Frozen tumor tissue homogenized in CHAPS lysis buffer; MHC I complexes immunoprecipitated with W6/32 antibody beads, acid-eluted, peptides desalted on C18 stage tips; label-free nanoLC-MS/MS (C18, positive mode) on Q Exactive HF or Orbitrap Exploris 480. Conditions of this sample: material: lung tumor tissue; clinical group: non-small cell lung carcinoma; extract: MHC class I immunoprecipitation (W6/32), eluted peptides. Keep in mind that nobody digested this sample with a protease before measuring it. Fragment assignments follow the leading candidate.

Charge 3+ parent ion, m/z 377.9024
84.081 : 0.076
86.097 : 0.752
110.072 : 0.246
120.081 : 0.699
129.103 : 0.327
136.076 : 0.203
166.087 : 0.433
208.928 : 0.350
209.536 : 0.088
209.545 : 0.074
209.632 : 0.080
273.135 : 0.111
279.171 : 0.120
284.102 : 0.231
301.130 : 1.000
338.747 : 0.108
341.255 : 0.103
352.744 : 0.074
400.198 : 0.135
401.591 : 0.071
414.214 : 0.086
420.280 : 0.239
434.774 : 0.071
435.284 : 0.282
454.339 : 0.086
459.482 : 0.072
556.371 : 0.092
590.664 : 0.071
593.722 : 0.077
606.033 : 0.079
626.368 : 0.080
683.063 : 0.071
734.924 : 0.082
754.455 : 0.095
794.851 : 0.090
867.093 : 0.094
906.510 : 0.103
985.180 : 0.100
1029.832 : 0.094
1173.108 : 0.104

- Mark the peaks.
  y1 = 166.087, y2 = 279.171, y7 2+ = 435.284, b3 = 400.198, b5 = 626.368, b6 = 754.455, YH-CO internal = 273.135, YH internal = 301.130, LKV internal = 341.255, YHI internal = 414.214, ILKV internal = 454.339, immonium K-NH3 = 84.081, immonium L/I = 86.097, immonium H = 110.072, immonium F = 120.081, immonium Y = 136.076

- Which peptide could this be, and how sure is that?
  - VYHILKVLF	very high, 99%

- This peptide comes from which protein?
  Elongator complex protein 1 (ELP1, O95163), residues 1236 to 1244.

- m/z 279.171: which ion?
  The identity of the m/z 279.171 peak is y2: the last 2 residues (LF), charge 1+.

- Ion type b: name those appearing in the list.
  b3, b5 and b6.